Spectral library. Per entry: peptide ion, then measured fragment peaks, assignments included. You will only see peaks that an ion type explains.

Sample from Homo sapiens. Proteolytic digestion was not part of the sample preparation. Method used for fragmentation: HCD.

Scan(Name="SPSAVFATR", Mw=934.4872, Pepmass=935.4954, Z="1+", peaks={175.12: (82.6, "y1"), 185.09: (13.9, "b2"), 256.13: (20.9, "internal-PSA"), 272.12: (15.6, "b3"), 325.15: (56.8, "b4-H2O"), 343.16: (71.2, "b4"), 347.20: (16.7, "y3"), 355.20: (18.9, "internal-PSAV"), 414.24: (40.2, "a5"), 424.22: (16.9, "b5-H2O"), 442.23: (97.0, "b5"), 477.25: (17.6, "y4-NH3"), 494.28: (22.8, "y4"), 561.30: (17.9, "a6"), 571.28: (22.1, "b6-H2O"), 589.30: (33.7, "b6"), 642.33: (19.0, "b7-H2O"), 660.34: (38.8, "b7"), 664.38: (13.3, "y6"), 743.37: (15.2, "b8-H2O"), 761.39: (17.4, "b8"), 917.48: (100.0, "p-H2O")})
Reliability: almost certain, 99%

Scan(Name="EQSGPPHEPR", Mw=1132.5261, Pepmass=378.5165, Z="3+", peaks={110.07: (49.8, "immonium H"), 112.09: (9.5, "immonium R-NH3"), 175.12: (32.9, "y1"), 240.10: (23.4, "b2-H2O"), 269.64: (21.2, "y4²⁺"), 272.17: (68.3, "y2"), 318.17: (29.4, "y5²⁺"), 366.69: (42.5, "y6²⁺"), 395.21: (9.6, "y7²⁺"), 401.21: (19.6, "y3"), 494.23: (10.2, "y9-NH3²⁺"), 538.27: (29.2, "y4"), 635.33: (100.0, "y5"), 789.40: (9.4, "y7")})
Reliability: almost certain, 99%

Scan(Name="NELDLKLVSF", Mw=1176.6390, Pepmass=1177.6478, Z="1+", peaks={216.10: (9.9, "a2"), 242.19: (10.9, "internal-LK"), 244.09: (62.7, "b2"), 340.15: (13.2, "internal-ELD-H2O"), 341.25: (6.2, "internal-KLV"), 357.18: (21.2, "b3"), 358.16: (6.5, "internal-ELD"), 470.30: (10.6, "internal-LDLK"), 472.20: (100.0, "b4"), 568.26: (5.9, "b5-NH3"), 585.29: (31.9, "b5"), 593.37: (18.1, "y5"), 706.45: (6.4, "y6"), 713.38: (16.0, "b6"), 798.48: (10.3, "a7"), 803.46: (6.7, "y7-H2O"), 808.46: (34.8, "b7-H2O"), 809.45: (7.2, "b7-NH3"), 826.47: (71.9, "b7"), 925.54: (25.4, "b8")})
Reliability: almost certain, 99%

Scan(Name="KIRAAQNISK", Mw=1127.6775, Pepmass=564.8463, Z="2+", peaks={129.10: (40.7, "y1-H2O"), 130.09: (6.8, "y1-NH3"), 147.11: (36.6, "y1"), 216.13: (16.2, "y2-H2O"), 234.14: (100.0, "y2"), 347.23: (14.4, "y3"), 383.22: (25.2, "b7-NH3²⁺"), 391.74: (45.5, "b7²⁺"), 398.29: (12.3, "b3"), 439.76: (13.2, "b8-NH3²⁺"), 448.28: (36.0, "b8²⁺"), 483.29: (15.5, "b9-NH3²⁺"), 491.79: (15.6, "b9²⁺"), 500.80: (18.7, "y9²⁺"), 555.84: (23.3, "p-H2O²⁺"), 556.33: (47.6, "p-NH3²⁺"), 668.42: (16.5, "b6"), 731.41: (12.9, "y7"), 782.46: (68.3, "b7"), 867.55: (72.2, "a8"), 895.54: (64.6, "b8"), 964.56: (16.4, "b9-H2O"), 982.58: (30.8, "b9"), 1000.58: (19.7, "y9")})
Reliability: almost certain, 99%